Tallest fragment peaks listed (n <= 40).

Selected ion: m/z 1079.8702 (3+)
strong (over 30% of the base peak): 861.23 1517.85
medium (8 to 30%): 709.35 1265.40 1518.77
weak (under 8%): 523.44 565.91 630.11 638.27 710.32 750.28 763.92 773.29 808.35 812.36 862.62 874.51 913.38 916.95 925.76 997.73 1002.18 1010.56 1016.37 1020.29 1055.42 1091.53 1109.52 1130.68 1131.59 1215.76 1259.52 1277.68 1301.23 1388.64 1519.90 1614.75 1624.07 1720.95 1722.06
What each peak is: 523.44 y4, 638.27 y5, 709.35 y6, 808.35 y7, 1091.53 y10, 763.92 y14++, 1624.07 y15, 812.36 y15++, 1720.95 y16, 861.23 y16++, 925.76 y17++, 773.29 b9, 874.51 b10, 1130.68 b13, 1259.52 b14, 1388.64 b15, 1517.85 b16, 1614.75 b17, 1215.76 b25++, 1265.40 b26++, 750.28 b16-H2O++, 710.32 y6 13C, 1131.59 b13 13C, 1518.77 b16 13C
First choice: (+229.16)-GGGGSGGGGTQGAEEEPPPPLQAVLVADSFNR, high
Elemental formula: C135[13C]4H218N39[15N]O49
Matched intensity: 82%
Cleavages seen: 13 of 31
Source protein: Translation initiation factor eIF2B subunit epsilon (Eif2b5, Q8CHW4)

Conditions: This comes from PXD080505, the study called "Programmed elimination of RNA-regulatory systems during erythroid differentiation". Species in the dataset: Homo sapiens and Mus musculus. Conditions of this sample: material: sorted blood reticulocytes; method: TMT multiplexed, SPS-MS3 with FAIMS; fraction: BPRP fraction 11. Protease: trypsin. Note that fragmentation was by CID. MS2 resolution: low (0.5 m/z tolerance).